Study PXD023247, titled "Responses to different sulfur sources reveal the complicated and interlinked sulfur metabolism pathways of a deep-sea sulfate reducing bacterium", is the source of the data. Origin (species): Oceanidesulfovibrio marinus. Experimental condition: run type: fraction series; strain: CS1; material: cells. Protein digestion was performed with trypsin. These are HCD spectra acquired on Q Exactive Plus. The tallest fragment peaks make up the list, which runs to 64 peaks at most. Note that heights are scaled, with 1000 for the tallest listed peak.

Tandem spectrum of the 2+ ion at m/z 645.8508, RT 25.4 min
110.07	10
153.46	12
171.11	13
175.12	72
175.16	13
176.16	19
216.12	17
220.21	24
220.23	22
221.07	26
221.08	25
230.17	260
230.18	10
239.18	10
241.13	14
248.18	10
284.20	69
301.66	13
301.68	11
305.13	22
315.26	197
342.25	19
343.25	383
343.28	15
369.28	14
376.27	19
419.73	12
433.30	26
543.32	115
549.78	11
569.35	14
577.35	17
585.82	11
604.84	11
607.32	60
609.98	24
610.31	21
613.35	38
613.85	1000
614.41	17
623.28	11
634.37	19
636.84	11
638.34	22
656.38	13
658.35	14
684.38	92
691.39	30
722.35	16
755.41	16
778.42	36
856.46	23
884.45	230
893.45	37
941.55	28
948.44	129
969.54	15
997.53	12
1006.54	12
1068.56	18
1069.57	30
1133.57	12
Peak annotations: 613.85 parent-CH4SO++, 343.25 b(1), 230.17 tag ion, 884.45 y(8)-CH4SO, 315.26 a(1), 948.44 y(8), 543.32 y(5)-CH4SO, 684.38 b(4), 175.12 y(1), 607.32 y(5), 941.55 a(7), 856.46 b(6), 305.13 y(2)-NH3, 755.41 b(5), 722.35 y(6), 969.54 b(7), 569.35 b(3), 658.35 y(6)-CH4SO, 656.38 a(4), 636.84 parent-H2O++
Peptide: [+229.1629]-IPEN[+0.9840]ATIM[+15.9949]R
Estimated probability: 0.99
Error: +1.4 ppm
Explained intensity: 77%
Bond coverage: 7 of 8
Precursor neutral mass: 1289.687 Da
Order not fixed by the main ion series: P2-E3